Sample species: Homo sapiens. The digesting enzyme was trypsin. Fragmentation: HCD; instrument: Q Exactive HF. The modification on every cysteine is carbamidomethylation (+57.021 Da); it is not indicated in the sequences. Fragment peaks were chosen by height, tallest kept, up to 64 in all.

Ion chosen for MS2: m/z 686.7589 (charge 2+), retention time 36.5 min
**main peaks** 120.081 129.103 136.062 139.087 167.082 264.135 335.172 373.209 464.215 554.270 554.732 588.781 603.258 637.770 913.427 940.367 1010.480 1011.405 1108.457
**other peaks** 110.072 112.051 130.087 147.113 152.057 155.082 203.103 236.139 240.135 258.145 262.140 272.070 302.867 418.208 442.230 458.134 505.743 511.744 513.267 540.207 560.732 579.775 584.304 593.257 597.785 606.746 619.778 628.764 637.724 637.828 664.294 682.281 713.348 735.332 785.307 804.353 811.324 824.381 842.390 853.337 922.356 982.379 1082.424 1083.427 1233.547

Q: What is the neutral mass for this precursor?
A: Applying (m/z − 1.00728) × 2 yields 1371.503 Da.

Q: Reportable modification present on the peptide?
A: Yes, it has phosphorylation on S1 and phosphorylation on S9.

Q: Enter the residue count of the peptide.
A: The peptide is 12 residues long.

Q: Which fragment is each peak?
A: prec-H3PO4++ at 637.770; b_3-H3PO4 at 264.135; y_10 at 1108.457; y_9 at 1011.405; b_2-H3PO4 at 167.082; y_10-H3PO4 at 1010.480; y_9-H3PO4 at 913.427; y_3 at 373.209; y_11++ at 603.258; b_4-H3PO4 at 335.172; y_11-H3PO4++ at 554.270; y_1-H2O at 129.103; y_10++ at 554.732; y_8 at 940.367; b_5-H3PO4 at 464.215; y_1 at 147.113; y_8-H3PO4 at 842.390; y_6 at 682.281; y_10-H3PO4++ at 505.743; y_7 at 811.324; y_7-H3PO4 at 713.348; y_5-H3PO4 at 513.267; y_6-H3PO4 at 584.304; b_8-H3PO4 at 735.332; b_7-H3PO4 at 664.294; y_8-H2O at 922.356; y_4 at 540.207; y_4-H3PO4 at 442.230; b_6-H3PO4 at 593.257; y_1-NH3 at 130.087; y_2-H2O at 258.145

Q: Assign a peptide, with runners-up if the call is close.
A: S(ph)PPAEEAAS(ph)PEK
ID confidence: 99%

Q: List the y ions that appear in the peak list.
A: y1, y3, y4, y6, y7, y8, y9, y10 and y11.

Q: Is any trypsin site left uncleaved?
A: Missed sites: 0.